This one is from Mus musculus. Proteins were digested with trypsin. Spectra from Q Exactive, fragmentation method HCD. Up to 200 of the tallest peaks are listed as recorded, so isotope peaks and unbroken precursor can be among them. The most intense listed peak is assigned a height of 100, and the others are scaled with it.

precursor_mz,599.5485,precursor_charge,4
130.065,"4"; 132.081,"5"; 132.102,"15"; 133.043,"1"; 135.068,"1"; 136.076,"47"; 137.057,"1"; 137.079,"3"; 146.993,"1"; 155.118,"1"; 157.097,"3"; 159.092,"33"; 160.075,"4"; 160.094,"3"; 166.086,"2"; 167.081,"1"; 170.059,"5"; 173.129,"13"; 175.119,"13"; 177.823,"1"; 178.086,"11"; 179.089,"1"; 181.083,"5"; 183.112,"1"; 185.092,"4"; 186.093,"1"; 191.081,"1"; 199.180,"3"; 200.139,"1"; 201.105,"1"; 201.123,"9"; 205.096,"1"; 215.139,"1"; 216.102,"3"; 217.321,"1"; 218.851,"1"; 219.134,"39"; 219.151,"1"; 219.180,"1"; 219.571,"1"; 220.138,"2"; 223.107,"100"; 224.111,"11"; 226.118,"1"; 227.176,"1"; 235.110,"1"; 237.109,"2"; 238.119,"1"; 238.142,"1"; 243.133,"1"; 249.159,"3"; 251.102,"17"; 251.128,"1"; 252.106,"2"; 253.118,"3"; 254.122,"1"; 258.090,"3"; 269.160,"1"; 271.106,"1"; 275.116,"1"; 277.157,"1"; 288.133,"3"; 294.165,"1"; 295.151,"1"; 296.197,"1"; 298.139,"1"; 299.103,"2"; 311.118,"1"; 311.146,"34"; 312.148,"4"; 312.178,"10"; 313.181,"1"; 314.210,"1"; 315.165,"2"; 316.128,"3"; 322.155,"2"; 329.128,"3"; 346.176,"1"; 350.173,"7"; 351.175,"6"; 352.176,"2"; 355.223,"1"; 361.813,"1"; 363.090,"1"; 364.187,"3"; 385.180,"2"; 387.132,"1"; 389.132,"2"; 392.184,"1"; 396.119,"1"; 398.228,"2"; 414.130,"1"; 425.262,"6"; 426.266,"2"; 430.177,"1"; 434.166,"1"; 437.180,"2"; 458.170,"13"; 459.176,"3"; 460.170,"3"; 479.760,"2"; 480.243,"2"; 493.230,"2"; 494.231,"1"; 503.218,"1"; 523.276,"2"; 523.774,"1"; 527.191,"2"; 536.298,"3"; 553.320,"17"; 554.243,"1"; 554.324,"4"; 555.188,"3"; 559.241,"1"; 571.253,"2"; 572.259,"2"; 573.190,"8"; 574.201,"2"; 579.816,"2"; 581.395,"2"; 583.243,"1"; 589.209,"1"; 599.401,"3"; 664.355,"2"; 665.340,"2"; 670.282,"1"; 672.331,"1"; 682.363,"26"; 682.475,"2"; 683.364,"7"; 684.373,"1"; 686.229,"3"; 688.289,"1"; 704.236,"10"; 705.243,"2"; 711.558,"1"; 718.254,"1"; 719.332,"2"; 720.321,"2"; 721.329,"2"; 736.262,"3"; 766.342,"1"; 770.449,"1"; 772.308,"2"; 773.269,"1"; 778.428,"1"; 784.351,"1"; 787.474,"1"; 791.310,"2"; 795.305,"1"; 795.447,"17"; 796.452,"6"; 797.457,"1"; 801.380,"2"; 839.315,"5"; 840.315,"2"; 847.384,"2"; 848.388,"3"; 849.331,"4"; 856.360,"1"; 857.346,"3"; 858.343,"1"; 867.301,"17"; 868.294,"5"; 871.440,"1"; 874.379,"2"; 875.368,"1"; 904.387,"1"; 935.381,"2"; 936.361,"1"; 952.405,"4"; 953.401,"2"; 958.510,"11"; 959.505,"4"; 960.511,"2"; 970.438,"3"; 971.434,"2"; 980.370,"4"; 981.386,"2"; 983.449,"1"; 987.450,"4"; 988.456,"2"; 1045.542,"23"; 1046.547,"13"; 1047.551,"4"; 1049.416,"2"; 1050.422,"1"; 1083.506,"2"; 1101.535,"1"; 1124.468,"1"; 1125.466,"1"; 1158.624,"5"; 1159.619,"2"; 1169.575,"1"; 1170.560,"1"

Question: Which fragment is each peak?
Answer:
- 175.12: y1 +R
- 312.18: y2 +H
- 425.26: y3 +I
- 553.32: y4 +Q
- 682.36: y5 +E
- 795.45: y6 +L
- 398.23: y6^2+
- 958.51: y7 +Y
- 479.76: y7^2+
- 1045.54: y8 +S
- 523.28: y8^2+
- 1158.62: y9 +I
- 579.82: y9^2+
- 251.10: b2 +SY
- 437.18: b3 +W
- 1124.47: b9
- 719.33: b12^2+ +LIS
- 294.17: y2-H2O
- 295.15: y2-NH3
- 536.30: y4-NH3
- 664.36: y5-H2O
- 665.34: y5-NH3
- 778.43: y6-NH3
- 223.11: a2
- 173.13: int. SL-CO
- 183.11: int. SL-H2O
- 199.18: int. LI-CO
- 201.12: int. SL
- 215.14: int. LE-CO
- 227.18: int. LI
- 243.13: int. LE
- 249.16: int. YL-CO
- 277.16: int. YL
- 288.13: int. WE-CO
- 296.20: int. SLI-H2O
- 314.21: int. SLI
- 315.17: int. NSL
- 316.13: int. WE
- 346.18: int. ISY-H2O
- 364.19: int. ISY
- 493.23: int. SYLE
- 136.08: imm(Y)
- 159.09: imm(W)
- 137.08: imm(Y) isotope
- 160.09: imm(W) isotope
- 224.11: a2 isotope
- 252.11: b2 isotope
- 313.18: y2 isotope
- 426.27: y3 isotope
- 494.23: int. SYLE isotope
- 523.77: y8^2+ isotope
- 554.32: y4 isotope
- 683.36: y5 isotope
- 684.37: y5 2nd isotope
- 796.45: y6 isotope
- 797.46: y6 2nd isotope
- 959.51: y7 isotope
- 960.51: y7 2nd isotope
- 1046.55: y8 isotope
- 1047.55: y8 2nd isotope
- 1125.47: b9 isotope
- 1159.62: y9 isotope

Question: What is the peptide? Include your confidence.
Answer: SYWEDNKNSLISYLEQIHR
Estimated confidence: 99%

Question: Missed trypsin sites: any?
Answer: 1, on the C-terminal side of K7.

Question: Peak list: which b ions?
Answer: b2, b3, b9 and b12.

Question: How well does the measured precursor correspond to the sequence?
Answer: The error is +1.9 ppm relative to the theoretical m/z of 599.5474.

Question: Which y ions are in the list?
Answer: y1, y2, y3, y4, y5, y6, y7, y8 and y9.